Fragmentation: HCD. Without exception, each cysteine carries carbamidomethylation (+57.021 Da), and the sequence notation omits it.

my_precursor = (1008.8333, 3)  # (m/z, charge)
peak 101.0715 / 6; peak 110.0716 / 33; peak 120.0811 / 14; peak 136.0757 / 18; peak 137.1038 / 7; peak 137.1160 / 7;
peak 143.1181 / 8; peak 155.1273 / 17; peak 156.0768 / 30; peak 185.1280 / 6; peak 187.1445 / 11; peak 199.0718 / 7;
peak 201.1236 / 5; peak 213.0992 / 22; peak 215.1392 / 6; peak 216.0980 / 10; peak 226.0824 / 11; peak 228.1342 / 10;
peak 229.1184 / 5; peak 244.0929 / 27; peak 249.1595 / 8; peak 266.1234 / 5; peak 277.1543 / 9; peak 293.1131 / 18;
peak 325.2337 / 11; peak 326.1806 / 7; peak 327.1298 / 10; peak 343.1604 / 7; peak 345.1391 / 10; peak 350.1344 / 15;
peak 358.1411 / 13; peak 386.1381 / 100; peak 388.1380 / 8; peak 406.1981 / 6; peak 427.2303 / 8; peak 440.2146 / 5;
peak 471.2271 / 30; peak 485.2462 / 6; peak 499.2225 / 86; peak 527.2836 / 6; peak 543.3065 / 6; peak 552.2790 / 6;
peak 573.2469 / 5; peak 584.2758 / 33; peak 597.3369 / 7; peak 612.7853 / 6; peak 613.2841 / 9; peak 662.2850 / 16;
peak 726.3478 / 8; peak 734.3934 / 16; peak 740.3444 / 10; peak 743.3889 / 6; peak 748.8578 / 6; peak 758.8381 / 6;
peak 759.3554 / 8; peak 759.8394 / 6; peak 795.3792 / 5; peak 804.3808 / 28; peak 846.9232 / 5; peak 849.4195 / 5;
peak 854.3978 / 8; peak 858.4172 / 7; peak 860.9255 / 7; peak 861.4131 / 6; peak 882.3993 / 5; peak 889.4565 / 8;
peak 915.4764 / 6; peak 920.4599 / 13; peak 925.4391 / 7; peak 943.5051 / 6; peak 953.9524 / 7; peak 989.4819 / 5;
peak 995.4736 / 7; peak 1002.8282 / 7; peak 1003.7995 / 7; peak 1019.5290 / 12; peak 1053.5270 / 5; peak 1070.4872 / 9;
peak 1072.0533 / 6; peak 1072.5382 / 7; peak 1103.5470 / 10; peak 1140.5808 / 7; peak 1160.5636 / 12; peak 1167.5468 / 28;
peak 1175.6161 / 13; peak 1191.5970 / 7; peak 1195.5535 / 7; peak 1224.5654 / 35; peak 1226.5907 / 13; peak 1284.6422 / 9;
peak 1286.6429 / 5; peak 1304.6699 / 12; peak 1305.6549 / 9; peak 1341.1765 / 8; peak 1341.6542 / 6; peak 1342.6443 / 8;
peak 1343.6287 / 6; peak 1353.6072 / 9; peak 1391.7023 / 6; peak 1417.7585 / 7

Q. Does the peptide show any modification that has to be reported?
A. Modifications to report: none.

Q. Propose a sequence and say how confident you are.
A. NETLDATHLAEFHQIEGVVADHGLTLGH [99%]

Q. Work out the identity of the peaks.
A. imm. Q 101.0715, imm. H 110.0716, imm. F 120.0811, y1+ 156.0768, y2+ 213.0992, a2+ 216.0980, b2-H2O+ 226.0824, b2+ 244.0929, y3+ 326.1806, b3-H2O+ 327.1298, b3+ 345.1391, y4+ 427.2303, b4-H2O+ 440.2146, b5+ 573.2469, y6+ 597.3369, y7+ 734.3934, b13++ 740.3444, b14-H2O++ 795.3792, b14++ 804.3808, y8+ 849.4195, a8+ 854.3978, b15++ 860.9255, b8+ 882.3993, y17++ 915.4764, y9+ 920.4599, b16++ 925.4391, b17++ 953.9524, b9+ 995.4736, p-H2O+++ 1002.8282, y10+ 1019.5290, y20++ 1072.0533, y21++ 1140.5808, y12+ 1175.6161, b11+ 1195.5535, y13-H2O+ 1286.6429, y13+ 1304.6699, b25-H2O++ 1341.1765, b25-NH3++ 1341.6542, b12+ 1342.6443, y14+ 1417.7585

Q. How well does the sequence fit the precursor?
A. The m/z calculates to 1008.8318, so the error is +1.4 ppm.

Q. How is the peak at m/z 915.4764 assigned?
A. Peak m/z 915.4764 -> y17++: the last 17 residues (FHQIEGVVADHGLTLGH), charge 2+.

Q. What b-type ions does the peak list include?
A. b2, b3, b5, b8, b9, b11, b12, b13, b14, b15, b16 and b17.

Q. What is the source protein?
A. Phenylalanine--tRNA ligase alpha subunit (FARSA, Q9Y285), residues 359 to 386.